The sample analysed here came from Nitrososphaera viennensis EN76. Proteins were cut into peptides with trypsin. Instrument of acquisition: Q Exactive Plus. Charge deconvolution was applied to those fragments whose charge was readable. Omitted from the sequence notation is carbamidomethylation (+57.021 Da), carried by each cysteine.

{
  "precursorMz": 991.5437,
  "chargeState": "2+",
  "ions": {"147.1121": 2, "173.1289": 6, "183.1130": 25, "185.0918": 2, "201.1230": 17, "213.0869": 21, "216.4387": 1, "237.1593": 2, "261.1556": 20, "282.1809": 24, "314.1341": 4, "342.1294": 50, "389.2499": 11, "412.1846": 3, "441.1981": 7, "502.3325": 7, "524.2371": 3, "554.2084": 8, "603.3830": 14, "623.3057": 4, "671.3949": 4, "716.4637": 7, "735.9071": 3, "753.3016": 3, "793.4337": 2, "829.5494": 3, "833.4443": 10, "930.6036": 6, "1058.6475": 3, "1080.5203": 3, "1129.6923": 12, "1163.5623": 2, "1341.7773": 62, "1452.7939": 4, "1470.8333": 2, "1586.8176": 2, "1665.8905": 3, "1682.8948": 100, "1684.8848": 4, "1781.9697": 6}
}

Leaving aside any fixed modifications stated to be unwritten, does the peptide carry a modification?
None.

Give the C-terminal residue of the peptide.
Lysine, written K.

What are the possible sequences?
- VTVPDEPDAQTLLTLKNK	99%

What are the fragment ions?
y1: 147.1121
y2: 261.1556
y3: 389.2499
y4: 502.3325
y5: 603.3830
y6: 716.4637
y7: 829.5494
y8: 930.6036
y9: 1058.6475
y10: 1129.6923
y12: 1341.7773
y12++: 671.3949
y13: 1470.8333
y13++: 735.9071
y14++: 793.4337
y15: 1682.8948
y16: 1781.9697
b2: 201.1230
y13-H2O: 1452.7939
y15-NH3: 1665.8905
y15-NH3++: 833.4443
b2-H2O: 183.1130
b3-H2O: 282.1809
b6-H2O: 623.3057
a2: 173.1289
internal-PD-CO: 185.0918
internal-PD: 213.0869
internal-PDE: 342.1294
internal-PDAQ: 412.1846
internal-VPDE: 441.1981
internal-PDEPD: 554.2084

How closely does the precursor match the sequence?
By calculation the m/z is 991.5439, which means an error of -0.2 ppm.

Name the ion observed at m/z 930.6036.
m/z 930.6036, ion y8, the last 8 residues (TLLTLKNK), charge 1+.